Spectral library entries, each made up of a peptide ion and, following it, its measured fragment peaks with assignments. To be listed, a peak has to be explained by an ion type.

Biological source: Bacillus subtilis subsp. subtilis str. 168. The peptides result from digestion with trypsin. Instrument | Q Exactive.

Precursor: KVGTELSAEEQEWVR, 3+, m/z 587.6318
846.402=0.45 <y6>; 828.403=0.24 <y6-H2O>; 717.369=0.46 <y5>; 589.313=0.18 <y4>
515.277=0.14 <b5>; 460.268=0.35 <y3>; 295.160=0.41 <y4(2+)>; 274.187=0.68 <y2>
175.119=1.00 <y1>; 159.091=0.42 <W immonium>; 158.093=0.15 <y1-NH3>; 102.055=0.67 <E immonium>
101.072=0.36 <Q immonium>
Certainty: 99%